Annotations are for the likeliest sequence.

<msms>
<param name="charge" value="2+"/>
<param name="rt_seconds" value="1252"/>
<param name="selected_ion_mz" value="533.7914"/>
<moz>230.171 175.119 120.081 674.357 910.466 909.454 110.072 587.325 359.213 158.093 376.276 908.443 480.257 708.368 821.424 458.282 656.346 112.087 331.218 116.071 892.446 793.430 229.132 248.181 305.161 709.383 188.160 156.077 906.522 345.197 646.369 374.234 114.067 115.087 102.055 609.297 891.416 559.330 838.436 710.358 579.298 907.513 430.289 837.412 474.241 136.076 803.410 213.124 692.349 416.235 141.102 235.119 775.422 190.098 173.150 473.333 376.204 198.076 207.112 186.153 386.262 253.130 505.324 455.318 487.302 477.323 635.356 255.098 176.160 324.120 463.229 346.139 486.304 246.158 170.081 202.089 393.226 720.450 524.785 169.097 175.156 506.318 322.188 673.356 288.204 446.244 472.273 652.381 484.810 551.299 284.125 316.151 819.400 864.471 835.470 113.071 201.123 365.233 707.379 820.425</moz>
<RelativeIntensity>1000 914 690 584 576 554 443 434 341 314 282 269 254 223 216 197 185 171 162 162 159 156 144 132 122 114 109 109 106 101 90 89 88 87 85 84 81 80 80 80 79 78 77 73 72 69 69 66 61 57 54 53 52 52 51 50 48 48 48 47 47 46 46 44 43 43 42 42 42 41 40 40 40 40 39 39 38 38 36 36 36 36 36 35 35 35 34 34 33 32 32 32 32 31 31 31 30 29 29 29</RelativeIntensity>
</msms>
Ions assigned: 175.119 = y1 +R; 246.158 = y2 +A; 393.226 = y3 +F; 480.257 = y4 +S; 609.297 = y5 +E; 708.368 = y6 +V; 359.213 = b1 +[TMT6plex]-E; 458.282 = b2 +V; 587.325 = b3 +E; 674.357 = b4 +S; 821.424 = b5 +F; 158.093 = y1-NH3; 229.132 = y2-NH3; 463.229 = y4-NH3; 656.346 = b4-H2O; 803.410 = b5-H2O; 331.218 = a1; 430.289 = a2; 559.330 = a3; 793.430 = a5; 524.785 = parent-H2O++; 316.151 = VES internal; 102.055 = imm(E); 112.087 = imm(R-NH3); 120.081 = imm(F); 230.171 = whole tag
Assignment: [TMT6plex]-EVESFAR
How sure: firm, 99%
Modified residues: a TMT 6/10/11-plex tag on the N-terminus; Monoisotopic mass: 1065.5658 Da; Precursor mass error: +2.3 ppm; Matched intensity: 52%; Bonds covered: 6 of 6; Protein match: Probable glutathione peroxidase 8 (GPX8, Q8TED1)

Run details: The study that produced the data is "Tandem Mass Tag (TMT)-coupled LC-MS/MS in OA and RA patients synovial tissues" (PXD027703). The specimen is from Homo sapiens. Conditions of this sample: run type: fraction series; material: synovial tissue; mixed groups: rheumatoid arthritis pools and osteoarthritis pools; extract: high pH reversed-phase peptide fraction. Protein digestion was performed with trypsin. Tandem mass spectra were obtained on Q Exactive by means of HCD fragmentation.